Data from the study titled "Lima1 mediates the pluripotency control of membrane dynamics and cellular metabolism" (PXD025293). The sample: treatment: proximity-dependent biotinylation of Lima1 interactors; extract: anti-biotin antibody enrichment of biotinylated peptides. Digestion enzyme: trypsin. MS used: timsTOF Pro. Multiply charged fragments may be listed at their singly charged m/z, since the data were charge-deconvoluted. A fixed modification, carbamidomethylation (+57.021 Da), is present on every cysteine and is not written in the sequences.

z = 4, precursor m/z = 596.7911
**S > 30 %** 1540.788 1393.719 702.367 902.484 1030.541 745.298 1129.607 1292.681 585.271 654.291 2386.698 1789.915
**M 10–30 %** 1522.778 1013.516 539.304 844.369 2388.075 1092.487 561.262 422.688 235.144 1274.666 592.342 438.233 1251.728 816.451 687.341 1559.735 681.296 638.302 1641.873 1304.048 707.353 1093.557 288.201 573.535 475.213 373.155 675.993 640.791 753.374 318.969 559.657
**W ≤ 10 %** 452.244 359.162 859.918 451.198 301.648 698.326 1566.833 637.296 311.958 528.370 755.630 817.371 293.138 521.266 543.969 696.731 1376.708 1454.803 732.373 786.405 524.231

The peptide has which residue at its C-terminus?
Arginine (R).

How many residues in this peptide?
It has 19 residues.

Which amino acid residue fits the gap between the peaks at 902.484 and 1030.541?
Peak-to-peak difference 128.057; matches glutamine (Q), residue mass 128.059.

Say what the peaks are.
288.201 is y_2; 293.138 is b_5^2+; 373.155 is b_6^2+; 422.688 is b_7^2+; 438.233 is b_4; 539.304 is y_4; 585.271 is b_5; 702.367 is y_5; 745.298 is b_6; 844.369 is b_7; 902.484 is y_7; 1013.516 is y_8-NH3; 1030.541 is y_8; 1092.487 is b_9; 1129.607 is y_9; 1274.666 is y_10-H2O; 1292.681 is y_10; 1376.708 is y_11-NH3; 1393.719 is y_11; 1522.778 is y_12-H2O; 1540.788 is y_12

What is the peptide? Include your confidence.
KPDPM[Oxidation]CVFTYVQSLYNHLR (prob. 99%)

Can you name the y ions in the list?
y2, y4, y5, y7, y8, y9, y10, y11 and y12.